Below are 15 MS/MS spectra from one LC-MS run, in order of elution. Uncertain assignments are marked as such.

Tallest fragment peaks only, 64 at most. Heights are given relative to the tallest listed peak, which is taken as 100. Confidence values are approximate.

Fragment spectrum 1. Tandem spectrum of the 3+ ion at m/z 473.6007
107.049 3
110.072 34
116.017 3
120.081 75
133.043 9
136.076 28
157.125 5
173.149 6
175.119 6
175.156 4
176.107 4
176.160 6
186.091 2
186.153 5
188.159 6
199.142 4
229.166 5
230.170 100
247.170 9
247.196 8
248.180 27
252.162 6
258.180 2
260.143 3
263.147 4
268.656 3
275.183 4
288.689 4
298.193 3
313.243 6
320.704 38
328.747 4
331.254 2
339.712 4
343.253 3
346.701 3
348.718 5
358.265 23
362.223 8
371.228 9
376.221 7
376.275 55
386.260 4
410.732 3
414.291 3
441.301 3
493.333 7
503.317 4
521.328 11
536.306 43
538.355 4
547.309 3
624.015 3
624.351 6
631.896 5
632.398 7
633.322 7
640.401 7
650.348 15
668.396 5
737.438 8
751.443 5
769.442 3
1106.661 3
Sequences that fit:
#1 (+229.16)-KYFTNC(+57.02)K(+229.16) - low
#2 K(+229.16)YFTNC(+57.02)K(+229.16) - very low
Same sequence; the site is what is uncertain.
Explained peaks, assuming the first:
intact tag 230.17
immonium F 120.08
y1 376.28
y2 536.31
immonium Y 136.08
b1 358.27
y3 650.35
b2 521.33
immonium C(cam) 133.04
a2 493.33
a3 640.40
b4-H2O²⁺ 376.22
y3-NH3 633.32
b2-H2O²⁺ 252.16
b3 668.40
b2-H2O 503.32
b4 769.44
y2-NH3²⁺ 260.14
y2²⁺ 268.66

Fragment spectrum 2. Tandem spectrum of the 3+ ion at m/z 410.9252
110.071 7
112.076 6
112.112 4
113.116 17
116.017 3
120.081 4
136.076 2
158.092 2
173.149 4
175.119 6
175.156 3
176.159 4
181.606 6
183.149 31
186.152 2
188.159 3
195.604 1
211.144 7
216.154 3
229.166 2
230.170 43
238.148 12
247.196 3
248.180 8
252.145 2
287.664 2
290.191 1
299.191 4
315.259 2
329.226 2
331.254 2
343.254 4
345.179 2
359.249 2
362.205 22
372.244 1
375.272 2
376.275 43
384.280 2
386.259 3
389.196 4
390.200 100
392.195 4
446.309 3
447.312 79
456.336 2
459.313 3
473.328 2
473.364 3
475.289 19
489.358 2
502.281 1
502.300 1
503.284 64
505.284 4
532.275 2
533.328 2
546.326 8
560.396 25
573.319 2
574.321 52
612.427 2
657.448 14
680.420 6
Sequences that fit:
#1 (+229.16)-C(+57.02)LAPLAK(+229.16) - very high
Explained peaks:
b1 390.20
y2 447.31
b2 503.28
b3 574.32
y1 376.28
intact tag 230.17
internal PL-CO 183.15
y3 560.40
a1 362.21
a2 475.29
y4 657.45
a3 546.33
internal PL 211.14
y1-NH3 359.25
y4²⁺ 329.23

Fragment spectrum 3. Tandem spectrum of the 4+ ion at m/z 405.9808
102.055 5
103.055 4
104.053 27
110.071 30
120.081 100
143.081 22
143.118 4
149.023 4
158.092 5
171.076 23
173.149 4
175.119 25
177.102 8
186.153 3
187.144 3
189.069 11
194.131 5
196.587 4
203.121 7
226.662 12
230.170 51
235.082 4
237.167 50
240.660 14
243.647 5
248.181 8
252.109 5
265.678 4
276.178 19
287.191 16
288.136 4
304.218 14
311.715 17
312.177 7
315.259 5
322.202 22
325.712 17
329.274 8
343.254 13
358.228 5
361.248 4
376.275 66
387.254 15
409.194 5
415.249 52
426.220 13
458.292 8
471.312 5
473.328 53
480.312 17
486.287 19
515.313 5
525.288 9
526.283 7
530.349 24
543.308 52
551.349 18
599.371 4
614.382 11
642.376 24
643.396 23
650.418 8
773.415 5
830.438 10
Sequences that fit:
#1 (+229.16)-GQAGVMGFP(+15.99)GPK(+229.16) via the M+1 peak - very high
Protein match: Collagen alpha-1(I) chain (COL1A1, P02452)
Explained peaks:
immonium F 120.08
y1 376.28
y2 473.33
b2 415.25
b4 543.31
intact tag 230.17
y2²⁺ 237.17
immonium M 104.05
y3 530.35
b5 642.38
internal P(+15.99)G 171.08
y4 643.40
y4²⁺ 322.20
internal P(+15.99)G-CO 143.08
b3 486.29
b1 287.19
a2 387.25
a5 614.38
internal MG 189.07
b7 830.44
a3 458.29
b4-NH3 526.28
b6 773.42
a4 515.31
internal GVM 288.14
y3²⁺ 265.68

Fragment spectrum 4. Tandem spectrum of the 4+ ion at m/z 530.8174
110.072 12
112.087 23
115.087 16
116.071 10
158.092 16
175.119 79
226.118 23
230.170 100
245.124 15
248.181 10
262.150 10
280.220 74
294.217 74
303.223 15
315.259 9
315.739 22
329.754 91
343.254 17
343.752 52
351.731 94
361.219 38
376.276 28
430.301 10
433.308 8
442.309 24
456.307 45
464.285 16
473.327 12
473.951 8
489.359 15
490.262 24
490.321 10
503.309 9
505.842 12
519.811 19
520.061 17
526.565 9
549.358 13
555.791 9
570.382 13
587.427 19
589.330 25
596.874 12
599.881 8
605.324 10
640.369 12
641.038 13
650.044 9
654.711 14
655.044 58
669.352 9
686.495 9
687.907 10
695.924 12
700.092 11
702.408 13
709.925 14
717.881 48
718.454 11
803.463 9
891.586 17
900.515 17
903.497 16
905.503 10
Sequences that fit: not identified

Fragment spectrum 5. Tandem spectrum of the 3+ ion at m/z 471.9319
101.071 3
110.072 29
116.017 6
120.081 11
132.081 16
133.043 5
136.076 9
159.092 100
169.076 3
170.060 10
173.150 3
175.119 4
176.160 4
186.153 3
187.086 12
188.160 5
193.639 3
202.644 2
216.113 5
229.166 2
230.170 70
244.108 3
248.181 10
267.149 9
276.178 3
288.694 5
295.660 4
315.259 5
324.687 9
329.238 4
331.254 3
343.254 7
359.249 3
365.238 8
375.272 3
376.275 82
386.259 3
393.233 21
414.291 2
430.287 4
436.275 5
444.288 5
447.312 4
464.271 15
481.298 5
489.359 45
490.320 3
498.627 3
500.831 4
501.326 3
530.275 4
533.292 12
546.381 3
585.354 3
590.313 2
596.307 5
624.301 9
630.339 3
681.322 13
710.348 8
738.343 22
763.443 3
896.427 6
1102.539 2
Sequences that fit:
#1 (+229.16)-YAC(+57.02)GGWLK(+229.16) via the M+1 peak - very high
Explained peaks:
immonium W 159.09
y1 376.28
intact tag 230.17
y2 489.36
b5 738.34
b1 393.23
b2 464.27
b4 681.32
b3 624.30
immonium Y 136.08
a5 710.35
a1 365.24
a3 596.31
internal GW-CO 216.11
a2 436.28
immonium C(cam) 133.04
internal GW 244.11
y1-NH3 359.25

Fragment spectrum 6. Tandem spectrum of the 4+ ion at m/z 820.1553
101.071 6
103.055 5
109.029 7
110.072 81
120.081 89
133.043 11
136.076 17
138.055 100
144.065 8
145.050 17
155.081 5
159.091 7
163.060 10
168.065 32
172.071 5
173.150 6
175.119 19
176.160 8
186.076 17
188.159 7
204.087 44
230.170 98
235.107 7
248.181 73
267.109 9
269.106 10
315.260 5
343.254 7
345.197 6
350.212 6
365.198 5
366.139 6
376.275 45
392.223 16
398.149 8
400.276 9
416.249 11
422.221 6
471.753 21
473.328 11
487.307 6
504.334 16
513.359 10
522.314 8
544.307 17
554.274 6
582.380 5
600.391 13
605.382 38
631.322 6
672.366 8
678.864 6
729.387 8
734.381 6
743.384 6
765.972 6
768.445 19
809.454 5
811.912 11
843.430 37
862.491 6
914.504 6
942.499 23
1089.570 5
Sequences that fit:
#1 (+229.16)-WQQGNVFSC(+57.02)SVMHEALHNH(+15.99)YTQK(+229.16) via the M+2 peak - low
#2 (+229.16)-WQQGNVFSC(+57.02)SVMHEALH(+15.99)NHYTQK(+229.16) via the M+2 peak - low
#3 (+229.16)-WQQGNVFSC(+57.02)SVM(+15.99)HEALHNHYTQK(+229.16) via the M+2 peak - very low
Same sequence; the site is what is uncertain.
Explained peaks, assuming the first:
intact tag 230.17
immonium F 120.08
immonium H 110.07
y1 376.28
y3 605.38
b5 843.43
b6 942.50
y4 768.45
immonium Y 136.08
b2 544.31
y2 504.33
b1 416.25
y11²⁺ 811.91
immonium C(cam) 133.04
internal MH 269.11
internal HE 267.11
b3 672.37
b4 729.39
internal MHE 398.15
internal FS 235.11
immonium W 159.09
immonium Q 101.07
y10-H2O²⁺ 734.38
y2-NH3 487.31
a6 914.50
y9²⁺ 678.86
y10²⁺ 743.38
b7 1089.57
internal GN 172.07

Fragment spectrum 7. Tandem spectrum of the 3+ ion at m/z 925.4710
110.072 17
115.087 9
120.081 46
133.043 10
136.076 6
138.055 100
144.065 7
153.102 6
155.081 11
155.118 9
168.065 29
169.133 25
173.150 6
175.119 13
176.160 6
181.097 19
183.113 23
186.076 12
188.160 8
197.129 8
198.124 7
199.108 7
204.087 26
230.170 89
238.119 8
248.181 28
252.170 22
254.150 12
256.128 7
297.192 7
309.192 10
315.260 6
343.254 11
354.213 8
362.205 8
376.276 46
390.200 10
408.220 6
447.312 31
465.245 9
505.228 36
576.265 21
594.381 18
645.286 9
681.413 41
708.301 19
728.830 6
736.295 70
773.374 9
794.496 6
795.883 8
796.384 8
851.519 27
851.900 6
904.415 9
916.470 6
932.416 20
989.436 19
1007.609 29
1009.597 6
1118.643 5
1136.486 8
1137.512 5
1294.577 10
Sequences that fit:
#1 (+229.16)-C(+57.02)DAC(+57.02)PVGFTGPM(+15.99)VQGVGISFAK(+229.16) via the M+2 peak - moderate
#2 (+229.16)-C(+57.02)DAC(+57.02)PVGFTGP(+15.99)MVQGVGISFAK(+229.16) via the M+2 peak - very low
Same sequence; the site is what is uncertain.
Protein match: Thrombospondin-4 (THBS4, P35443)
Explained peaks, assuming the first:
intact tag 230.17
b4 736.30
y1 376.28
immonium F 120.08
y4 681.41
b2 505.23
y2 447.31
y8 1007.61
y6 851.52
internal PV-CO 169.13
b3 576.27
b6 932.42
a4 708.30
b7 989.44
y3 594.38
internal PVG 254.15
internal GP 155.08
b10 1294.58
b1 390.20
immonium C(cam) 133.04
internal TGP-H2O 238.12
internal PV 197.13
a1 362.21
internal TGP 256.13
y5 794.50
y9-NH3 1118.64

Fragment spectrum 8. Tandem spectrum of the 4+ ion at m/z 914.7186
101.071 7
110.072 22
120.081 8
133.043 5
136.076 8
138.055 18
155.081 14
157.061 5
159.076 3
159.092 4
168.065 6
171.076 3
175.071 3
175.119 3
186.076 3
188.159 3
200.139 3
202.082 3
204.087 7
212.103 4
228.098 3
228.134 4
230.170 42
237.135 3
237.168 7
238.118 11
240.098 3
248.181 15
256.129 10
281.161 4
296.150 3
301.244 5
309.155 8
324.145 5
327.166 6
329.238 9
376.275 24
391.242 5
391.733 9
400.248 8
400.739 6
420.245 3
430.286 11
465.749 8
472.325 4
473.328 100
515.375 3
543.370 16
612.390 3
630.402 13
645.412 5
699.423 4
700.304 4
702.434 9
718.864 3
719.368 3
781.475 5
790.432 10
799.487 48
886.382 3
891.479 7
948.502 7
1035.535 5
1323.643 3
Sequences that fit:
#1 (+229.16)-VTISC(+57.02)TGSSSNIGAGYDVHWYQQLPGTAPK(+229.16) via the M+3 peak - high
Protein match: Immunoglobulin lambda variable 1-40 (IGLV1-40, P01703)
Explained peaks:
y2 473.33
y6 799.49
intact tag 230.17
y1 376.28
immonium H 110.07
b3 543.37
internal PG 155.08
b4 630.40
b2 430.29
internal PGT-H2O 238.12
internal PGT 256.13
b5 790.43
b1 329.24
y5 702.43
y6-NH3²⁺ 391.73
immonium Y 136.08
y6²⁺ 400.25
immonium Q 101.07
y2²⁺ 237.17
b6 891.48
b7 948.50
internal PGTA 327.17
internal SS-H2O 157.06
a1 301.24
internal HW 324.15
y4 645.41
b8 1035.54
y6-H2O²⁺ 391.24
y6-H2O 781.48
immonium C(cam) 133.04
immonium W 159.09
internal NI 228.13
internal SN 202.08
internal VH 237.14
b11 1323.64
internal TG 159.08
internal HW-CO 296.15
b4-H2O 612.39
internal NI-CO 200.14
internal SS 175.07
a3 515.38

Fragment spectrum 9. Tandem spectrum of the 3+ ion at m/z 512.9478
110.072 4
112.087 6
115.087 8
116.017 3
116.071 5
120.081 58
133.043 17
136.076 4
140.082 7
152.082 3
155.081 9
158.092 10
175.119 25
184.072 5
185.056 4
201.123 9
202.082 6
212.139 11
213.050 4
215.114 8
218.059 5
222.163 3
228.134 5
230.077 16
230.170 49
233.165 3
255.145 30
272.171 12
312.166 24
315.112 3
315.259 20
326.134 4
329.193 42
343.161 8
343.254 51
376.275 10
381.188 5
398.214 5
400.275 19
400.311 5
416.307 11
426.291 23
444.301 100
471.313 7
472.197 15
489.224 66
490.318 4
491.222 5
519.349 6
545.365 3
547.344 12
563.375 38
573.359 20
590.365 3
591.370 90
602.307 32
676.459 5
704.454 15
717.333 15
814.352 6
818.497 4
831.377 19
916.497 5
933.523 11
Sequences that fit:
#1 (+229.16)-LTFINDLC(+57.02)GPR via the M+2 peak - very high
Protein match: Extracellular matrix protein 1 (ECM1, Q16610)
Explained peaks:
b2 444.30
b3 591.37
y4 489.22
immonium F 120.08
b1 343.25
intact tag 230.17
y3 329.19
a3 563.38
y5 602.31
y2-NH3 255.15
y1 175.12
y3-NH3 312.17
b2-H2O 426.29
a1 315.26
b3-H2O 573.36
y7 831.38
immonium C(cam) 133.04
internal ND 230.08
b4 704.45
y4-NH3 472.20
y6 717.33
y2 272.17
b6 933.52
a2 416.31
y1-NH3 158.09
internal GP 155.08
internal IND 343.16
y7-NH3 814.35
immonium R-NH3 112.09
internal ND-CO 202.08
a4 676.46
internal IN 228.13
b6-NH3 916.50
internal C(+57.02)G 218.06
b5 818.50
internal C(+57.02)GP 315.11

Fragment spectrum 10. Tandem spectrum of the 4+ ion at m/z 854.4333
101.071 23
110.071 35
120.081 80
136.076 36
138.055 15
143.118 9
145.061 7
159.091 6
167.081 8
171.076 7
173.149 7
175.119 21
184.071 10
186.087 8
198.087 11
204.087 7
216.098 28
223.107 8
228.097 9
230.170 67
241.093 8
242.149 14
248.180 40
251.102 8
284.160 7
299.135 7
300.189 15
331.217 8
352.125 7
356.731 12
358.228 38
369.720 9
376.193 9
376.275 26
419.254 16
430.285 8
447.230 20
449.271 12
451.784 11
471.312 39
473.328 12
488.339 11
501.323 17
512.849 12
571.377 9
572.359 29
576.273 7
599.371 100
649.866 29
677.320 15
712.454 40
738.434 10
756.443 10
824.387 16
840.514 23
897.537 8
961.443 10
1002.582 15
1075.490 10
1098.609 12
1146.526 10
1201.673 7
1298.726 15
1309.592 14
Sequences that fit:
#1 (+229.16)-QLQLQGGSGLNTGSALSYVYANHFTEAGGSR via the M+2 peak - high
Protein match: Collagen alpha-3(VI) chain (COL6A3, P12111)
Explained peaks:
b3 599.37
immonium F 120.08
intact tag 230.17
b4 712.45
b2 471.31
b1 358.23
immonium Y 136.08
immonium H 110.07
internal NT 216.10
immonium Q 101.07
b5 840.51
y1 175.12
y5 447.23
y8 824.39
y7 677.32
internal LQ 242.15
y12 1309.59
b9 1098.61
internal NT-H2O 198.09
y10 1075.49
y11 1146.53
y9 961.44
a3 571.38
y4 376.19
internal SY 251.10
b6 897.54
internal SY-CO 223.11
internal QG 186.09
internal GS 145.06
y6 576.27

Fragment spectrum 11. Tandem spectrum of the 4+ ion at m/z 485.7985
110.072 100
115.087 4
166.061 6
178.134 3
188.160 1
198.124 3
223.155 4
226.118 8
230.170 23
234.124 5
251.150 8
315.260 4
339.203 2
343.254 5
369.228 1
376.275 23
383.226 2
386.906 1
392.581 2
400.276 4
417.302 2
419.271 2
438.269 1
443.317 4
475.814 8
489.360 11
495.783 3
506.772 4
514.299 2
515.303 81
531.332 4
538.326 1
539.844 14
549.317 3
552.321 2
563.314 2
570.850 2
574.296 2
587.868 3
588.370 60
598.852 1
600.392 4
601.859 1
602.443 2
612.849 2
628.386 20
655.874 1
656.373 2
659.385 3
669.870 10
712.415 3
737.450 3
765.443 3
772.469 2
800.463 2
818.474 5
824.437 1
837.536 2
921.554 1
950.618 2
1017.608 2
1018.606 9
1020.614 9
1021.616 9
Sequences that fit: none found

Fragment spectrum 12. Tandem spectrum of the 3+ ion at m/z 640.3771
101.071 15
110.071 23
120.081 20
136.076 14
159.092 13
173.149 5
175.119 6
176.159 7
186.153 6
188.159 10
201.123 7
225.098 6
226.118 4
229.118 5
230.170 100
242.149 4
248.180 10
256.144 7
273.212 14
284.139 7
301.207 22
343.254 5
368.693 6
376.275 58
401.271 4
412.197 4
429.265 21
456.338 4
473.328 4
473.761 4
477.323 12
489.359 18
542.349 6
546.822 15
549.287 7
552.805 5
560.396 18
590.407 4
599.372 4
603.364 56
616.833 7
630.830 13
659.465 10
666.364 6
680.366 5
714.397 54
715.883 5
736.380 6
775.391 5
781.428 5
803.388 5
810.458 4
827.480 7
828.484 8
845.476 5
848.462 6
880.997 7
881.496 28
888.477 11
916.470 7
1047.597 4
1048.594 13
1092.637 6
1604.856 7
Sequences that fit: not identified

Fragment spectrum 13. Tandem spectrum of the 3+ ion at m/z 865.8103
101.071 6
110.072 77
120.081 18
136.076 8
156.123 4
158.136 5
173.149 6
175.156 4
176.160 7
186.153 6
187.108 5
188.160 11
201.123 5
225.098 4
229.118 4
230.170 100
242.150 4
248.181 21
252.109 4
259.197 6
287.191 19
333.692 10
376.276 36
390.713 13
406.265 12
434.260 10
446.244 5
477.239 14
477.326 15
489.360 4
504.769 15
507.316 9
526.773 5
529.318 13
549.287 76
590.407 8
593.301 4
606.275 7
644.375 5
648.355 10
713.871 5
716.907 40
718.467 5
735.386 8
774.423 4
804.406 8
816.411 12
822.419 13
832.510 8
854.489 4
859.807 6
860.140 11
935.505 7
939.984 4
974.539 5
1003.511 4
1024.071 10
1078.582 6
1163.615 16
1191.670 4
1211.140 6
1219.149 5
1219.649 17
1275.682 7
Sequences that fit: no confident match

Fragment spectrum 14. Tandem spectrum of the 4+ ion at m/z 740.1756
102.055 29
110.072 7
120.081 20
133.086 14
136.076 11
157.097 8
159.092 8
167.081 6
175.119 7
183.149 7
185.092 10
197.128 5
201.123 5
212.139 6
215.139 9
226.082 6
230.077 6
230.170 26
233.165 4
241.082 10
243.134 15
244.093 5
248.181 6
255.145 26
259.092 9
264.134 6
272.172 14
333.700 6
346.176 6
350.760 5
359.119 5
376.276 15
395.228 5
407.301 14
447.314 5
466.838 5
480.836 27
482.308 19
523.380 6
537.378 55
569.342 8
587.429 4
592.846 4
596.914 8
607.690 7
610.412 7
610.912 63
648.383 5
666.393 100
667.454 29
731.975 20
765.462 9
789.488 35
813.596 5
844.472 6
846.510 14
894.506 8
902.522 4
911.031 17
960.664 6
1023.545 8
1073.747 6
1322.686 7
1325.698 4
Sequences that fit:
#1 (+229.16)-K(+229.16)LLFLFLEDNELEEVPSPLPR via the M+1 peak - very high
Protein match: Keratocan (KERA, O60938)
Explained peaks:
y6 666.39
b6²⁺ 610.91
b5²⁺ 537.38
b9²⁺ 789.49
b7²⁺ 667.45
immonium E 102.06
b4²⁺ 480.84
intact tag 230.17
y2-NH3 255.15
immonium F 120.08
b8²⁺ 731.98
y4 482.31
b11²⁺ 911.03
internal LE 243.13
y2 272.17
b10²⁺ 846.51
b3²⁺ 407.30
internal EE-H2O 241.08
internal PS 185.09
internal LE-CO 215.14
internal EE 259.09
y7 765.46
y9 1023.55
internal PS-CO 157.10
y8 894.51
y5 569.34
y1 175.12
internal NE-H2O 226.08
b4 960.66
internal DN 230.08
internal PS-H2O 167.08
y6²⁺ 333.70
b5 1073.75
b3 813.60
b2²⁺ 350.76
internal NE 244.09
y6-H2O 648.38
internal PSPL 395.23
internal EDN 359.12
internal VP 197.13
b11-NH3²⁺ 902.52
b1 587.43

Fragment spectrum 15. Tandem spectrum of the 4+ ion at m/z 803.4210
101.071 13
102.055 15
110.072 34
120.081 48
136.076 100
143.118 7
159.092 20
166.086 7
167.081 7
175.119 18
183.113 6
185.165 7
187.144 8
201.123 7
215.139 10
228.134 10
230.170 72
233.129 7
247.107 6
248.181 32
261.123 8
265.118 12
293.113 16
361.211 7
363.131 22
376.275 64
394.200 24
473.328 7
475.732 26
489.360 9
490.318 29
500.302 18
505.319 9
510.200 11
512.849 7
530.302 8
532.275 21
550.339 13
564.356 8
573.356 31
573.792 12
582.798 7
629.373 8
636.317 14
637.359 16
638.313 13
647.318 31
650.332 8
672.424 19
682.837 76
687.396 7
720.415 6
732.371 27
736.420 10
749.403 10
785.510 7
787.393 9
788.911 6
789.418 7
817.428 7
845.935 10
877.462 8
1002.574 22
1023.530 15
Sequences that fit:
#1 (+229.16)-DFGTHYITEAVLGGIYEYTLVM(+15.99)NK(+229.16) via the M+2 peak - very high
Protein match: Complement component C8 beta chain (C8B, P07358)
Explained peaks:
immonium Y 136.08
b10²⁺ 682.84
intact tag 230.17
y1 376.28
immonium F 120.08
immonium H 110.07
b9²⁺ 647.32
y3-CH4SO 573.36
y2 490.32
b11²⁺ 732.37
b6²⁺ 475.73
b5²⁺ 394.20
b7²⁺ 532.28
y4-CH4SO 672.42
internal YE 293.11
y3 637.36
immonium E 102.06
b9-H2O²⁺ 638.31
b8-H2O²⁺ 573.79
internal YT 265.12
y4 736.42
internal IT 215.14
internal LGG 228.13
b14²⁺ 845.94
b5 787.39
internal IT-CO 187.14
b4 650.33
b8²⁺ 582.80
b13²⁺ 817.43
b12²⁺+i 789.42
y5-CH4SO 785.51
b12²⁺ 788.91
internal YT-H2O 247.11

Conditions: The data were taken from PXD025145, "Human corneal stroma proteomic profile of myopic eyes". In terms of species, the sample is from Homo sapiens. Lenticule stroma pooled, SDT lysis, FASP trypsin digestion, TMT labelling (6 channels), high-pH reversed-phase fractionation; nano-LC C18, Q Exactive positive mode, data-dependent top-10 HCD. Sample conditions: run type: fraction series; material: corneal stroma tissue (surgical lenticule); clinical group: myopia; tmt channels: low myopia (3 pools) and high myopia (3 pools); fraction: fraction 14. Protease: trypsin. Instrument: Q Exactive (fragmentation by HCD).